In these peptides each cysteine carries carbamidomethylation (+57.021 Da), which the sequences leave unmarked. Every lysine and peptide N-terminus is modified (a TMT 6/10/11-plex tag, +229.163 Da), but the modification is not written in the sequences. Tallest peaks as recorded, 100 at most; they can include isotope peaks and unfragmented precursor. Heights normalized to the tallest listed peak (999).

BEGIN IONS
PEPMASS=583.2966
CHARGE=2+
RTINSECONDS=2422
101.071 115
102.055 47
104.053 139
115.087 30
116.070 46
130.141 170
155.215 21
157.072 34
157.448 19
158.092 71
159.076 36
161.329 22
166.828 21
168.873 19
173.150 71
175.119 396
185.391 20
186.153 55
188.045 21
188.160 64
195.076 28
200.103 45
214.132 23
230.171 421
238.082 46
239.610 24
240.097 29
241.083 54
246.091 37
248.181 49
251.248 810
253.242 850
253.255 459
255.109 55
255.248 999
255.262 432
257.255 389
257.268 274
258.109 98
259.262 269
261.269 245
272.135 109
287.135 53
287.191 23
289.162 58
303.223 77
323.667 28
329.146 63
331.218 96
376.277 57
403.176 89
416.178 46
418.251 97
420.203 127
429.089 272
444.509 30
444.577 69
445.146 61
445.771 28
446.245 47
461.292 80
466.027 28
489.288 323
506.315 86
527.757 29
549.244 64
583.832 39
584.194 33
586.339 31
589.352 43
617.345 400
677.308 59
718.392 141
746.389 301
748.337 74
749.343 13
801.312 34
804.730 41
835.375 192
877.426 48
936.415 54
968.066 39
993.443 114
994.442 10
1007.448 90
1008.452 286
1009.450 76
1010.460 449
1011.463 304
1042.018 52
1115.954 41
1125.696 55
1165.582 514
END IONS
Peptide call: TSAQEMNR (prob. 99%)
Modifications: only the fixed ones
Elemental formula: C43[13C]4H81N14[15N]O17S
Precursor mass error: +2.3 ppm
Matched intensity: 35%
Neutral mass: 1164.579 Da
Fragment assignments: 175.12 -> y1 | 289.16 -> y2 | 420.20 -> y3 | 549.24 -> y4 | 677.31 -> y5 | 748.34 -> y6 | 835.38 -> y7 | 331.22 -> b1 | 418.25 -> b2 | 489.29 -> b3 | 617.35 -> b4 | 746.39 -> b5 | 877.43 -> b6 | 158.09 -> y1-17 | 272.14 -> y2-17 | 403.18 -> y3-17 | 303.22 -> a1 | 461.29 -> a3 | 589.35 -> a4 | 718.39 -> a5 | 1165.58 -> parent | 287.14 -> internal SAQ | 329.15 -> internal AQE | 416.18 -> internal SAQE | 101.07 -> imm. Q | 102.06 -> imm. E | 104.05 -> imm. M | 230.17 -> whole tag | 130.14 -> reporter ion | 749.34 -> y6 13C

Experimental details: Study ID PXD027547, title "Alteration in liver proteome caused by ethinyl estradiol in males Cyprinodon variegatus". The analysed material came from Cyprinodon variegatus. Recorded for this sample: run type: fraction series; material: liver; sex: male; TMT mix: 5 ethinyl estradiol 100 ng/L pools and 5 solvent control (DMSO) pools; time: 7 days exposure. Enzyme used for proteolysis: trypsin. Which instrument? LTQ Orbitrap Elite.